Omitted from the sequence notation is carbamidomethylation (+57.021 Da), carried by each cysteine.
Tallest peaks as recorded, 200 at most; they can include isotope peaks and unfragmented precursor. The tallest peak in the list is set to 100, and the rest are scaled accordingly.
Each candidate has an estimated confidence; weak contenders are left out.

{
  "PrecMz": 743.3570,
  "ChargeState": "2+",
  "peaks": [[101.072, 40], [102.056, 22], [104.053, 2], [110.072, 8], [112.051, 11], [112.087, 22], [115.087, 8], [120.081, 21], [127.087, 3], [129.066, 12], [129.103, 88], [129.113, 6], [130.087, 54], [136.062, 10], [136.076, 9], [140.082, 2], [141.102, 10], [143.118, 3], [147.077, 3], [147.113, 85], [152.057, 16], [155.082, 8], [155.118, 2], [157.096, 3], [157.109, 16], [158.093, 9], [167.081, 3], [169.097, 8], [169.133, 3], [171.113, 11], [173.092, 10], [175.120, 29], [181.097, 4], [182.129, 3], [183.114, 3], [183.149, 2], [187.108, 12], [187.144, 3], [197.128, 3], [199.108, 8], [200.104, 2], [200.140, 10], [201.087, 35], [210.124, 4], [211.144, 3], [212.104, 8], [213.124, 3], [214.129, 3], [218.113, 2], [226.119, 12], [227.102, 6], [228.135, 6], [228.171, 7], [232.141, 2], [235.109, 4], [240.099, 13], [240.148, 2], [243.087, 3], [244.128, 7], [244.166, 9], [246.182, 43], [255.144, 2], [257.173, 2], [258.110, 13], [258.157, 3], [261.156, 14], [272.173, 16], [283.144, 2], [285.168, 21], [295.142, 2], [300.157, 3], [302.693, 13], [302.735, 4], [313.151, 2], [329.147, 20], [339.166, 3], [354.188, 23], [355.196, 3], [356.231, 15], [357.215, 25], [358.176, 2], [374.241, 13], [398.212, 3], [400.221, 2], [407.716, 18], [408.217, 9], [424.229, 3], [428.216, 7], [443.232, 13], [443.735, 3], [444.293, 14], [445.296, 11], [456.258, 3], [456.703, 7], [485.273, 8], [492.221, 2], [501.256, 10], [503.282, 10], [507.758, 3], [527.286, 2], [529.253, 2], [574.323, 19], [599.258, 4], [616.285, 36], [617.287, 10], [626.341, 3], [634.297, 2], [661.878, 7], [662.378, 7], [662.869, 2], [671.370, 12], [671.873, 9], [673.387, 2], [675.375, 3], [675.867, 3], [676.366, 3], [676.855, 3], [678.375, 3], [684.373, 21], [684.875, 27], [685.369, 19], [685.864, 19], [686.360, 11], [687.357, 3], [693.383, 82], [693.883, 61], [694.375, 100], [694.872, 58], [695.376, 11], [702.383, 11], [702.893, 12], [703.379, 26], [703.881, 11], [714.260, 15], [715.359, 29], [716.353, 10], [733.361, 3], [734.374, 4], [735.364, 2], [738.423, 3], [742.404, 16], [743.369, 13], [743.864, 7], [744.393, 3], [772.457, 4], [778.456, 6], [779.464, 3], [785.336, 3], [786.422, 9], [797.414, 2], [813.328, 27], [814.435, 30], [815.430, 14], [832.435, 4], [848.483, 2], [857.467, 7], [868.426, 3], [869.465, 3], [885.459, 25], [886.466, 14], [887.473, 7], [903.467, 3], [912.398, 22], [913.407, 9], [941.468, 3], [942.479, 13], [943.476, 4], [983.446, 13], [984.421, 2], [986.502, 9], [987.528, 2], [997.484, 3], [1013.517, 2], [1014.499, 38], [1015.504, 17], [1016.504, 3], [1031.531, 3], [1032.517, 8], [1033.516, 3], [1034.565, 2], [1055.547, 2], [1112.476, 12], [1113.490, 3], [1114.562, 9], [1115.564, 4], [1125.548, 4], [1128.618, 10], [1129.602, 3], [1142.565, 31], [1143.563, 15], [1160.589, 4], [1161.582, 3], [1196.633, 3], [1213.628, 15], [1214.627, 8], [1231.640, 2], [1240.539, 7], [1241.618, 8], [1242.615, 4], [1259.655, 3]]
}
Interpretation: RQS(+79.97)FDVVAEQVK
Confidence in the match: 0.99
Modifications: phosphorylation on S3
Theoretical neutral mass: 1484.7025 Da
Mass error: -2.0 ppm
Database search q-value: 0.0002
From protein: Transmembrane protein UsgS (NCU02360, Q7S4W6)
Location: 10-21
Order not fixed by the main ion series: R1-Q2, F4-D5
What each peak is:
ion	m/z
imm Q	101.072
imm E	102.056
imm R-NH3	112.087
imm F	120.081
y1-H2O	129.103
a1	129.113
y1-NH3	130.087
internal VA-CO	143.118
y1	147.113
internal VA	171.113
internal AE-CO	173.092
internal QV-CO	200.140
internal AE	201.087
internal QV	228.135
y2-H2O	228.171
internal EQ-H2O	240.099
y2	246.182
a2	257.173
internal EQ	258.110
b2	285.168
internal VAE	300.157
internal AEQ	329.147
b3-H3PO4	354.188
y3-H2O	356.231
y3-NH3	357.215
b6-H3PO4++	358.176
y3	374.241
b7-H3PO4++	407.716
b7-H3PO4++ iso1	408.217
internal VAEQ	428.216
b8-H3PO4++	443.232
b8-H3PO4++ iso1	443.735
b7++	456.703
y4-H2O	485.273
b8++	492.221
b4-H3PO4	501.256
y4	503.282
b9-H3PO4++	507.758
y5	574.323
b5-H3PO4	616.285
b5-H3PO4 iso1	617.287
y6	673.387
parent-H3PO4++	694.375
parent-H3PO4++ iso1	694.872
parent-H3PO4++ iso2	695.376
b5	714.260
b6-H3PO4	715.359
y7	772.457
a6	785.336
b6	813.328
y8-H2O	869.465
b8-H3PO4	885.459
b8-H3PO4 iso1	886.466
b8-H3PO4 iso2	887.473
b7	912.398
b7 iso1	913.407
b8	983.446
b9-H3PO4	1014.499
b9-H3PO4 iso1	1015.504
b9-H3PO4 iso2	1016.504
y9	1034.565
b9	1112.476
b10-H3PO4	1142.565
b10-H3PO4 iso1	1143.563
y11-H3PO4	1231.640
b10	1240.539
b11-H3PO4	1241.618
b11-H3PO4 iso1	1242.615

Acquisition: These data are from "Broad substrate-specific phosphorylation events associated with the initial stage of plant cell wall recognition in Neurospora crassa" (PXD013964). Sample species: Neurospora crassa. Proteins were subjected to digestion with trypsin. Which instrument? Q Exactive.